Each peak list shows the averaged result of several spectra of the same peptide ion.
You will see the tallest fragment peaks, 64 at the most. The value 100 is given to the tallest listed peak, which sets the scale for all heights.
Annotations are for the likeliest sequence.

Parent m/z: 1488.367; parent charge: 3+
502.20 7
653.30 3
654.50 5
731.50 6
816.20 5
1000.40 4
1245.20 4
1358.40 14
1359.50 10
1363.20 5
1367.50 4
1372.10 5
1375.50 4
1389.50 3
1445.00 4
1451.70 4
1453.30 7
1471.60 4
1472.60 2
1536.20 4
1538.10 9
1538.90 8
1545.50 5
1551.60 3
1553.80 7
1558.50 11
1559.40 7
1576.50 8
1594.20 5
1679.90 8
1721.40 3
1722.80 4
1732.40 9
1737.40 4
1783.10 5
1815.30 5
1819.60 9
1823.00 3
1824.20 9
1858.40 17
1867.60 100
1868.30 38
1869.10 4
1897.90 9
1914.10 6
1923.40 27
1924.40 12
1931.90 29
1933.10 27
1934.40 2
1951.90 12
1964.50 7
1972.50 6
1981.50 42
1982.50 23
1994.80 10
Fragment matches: y5 = 653.30, y6 = 816.20, y8 = 1000.40, y11 = 1358.40, y12 = 1471.60, y13 = 1558.50, y16 = 1951.90, y26^2 = 1538.10, y27^2 = 1594.20, y30^2 = 1737.40, y32^2 = 1867.60, y32^3 = 1245.20, y33^2 = 1931.90, y34^2 = 1981.50, b5 = 502.20, b13 = 1389.50, b31^2 = 1732.40, b33^2 = 1824.20, y32-18^2 = 1858.40, y34-18^2 = 1972.50, b33-18^2 = 1815.30, y11+i = 1359.50, y12+i = 1472.60, y13+i = 1559.40
Candidate: VSDTVVEPYNATLSVHQLVENTDETYSIDNEALYDICFR
Confidence in the match: strong
Not ruled out: -
Calculated monoisotopic mass: 4462.0799 Da
Share of listed intensity explained: 54%
Source protein: Tubulin beta-2A chain (Tubb2a, P85108)
Position in protein: 175-213
Protein's organism: Rattus norvegicus
Residues whose order the peaks leave open: V1-V5, P8-Y9, N10-T12, S14-D23, E24-Y26, D29-E31, A32-L33, D35-R39

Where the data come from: This sample is of Rattus norvegicus origin. The spectra were recorded with CID fragmentation. Fragment m/z values are accurate only to about 0.5.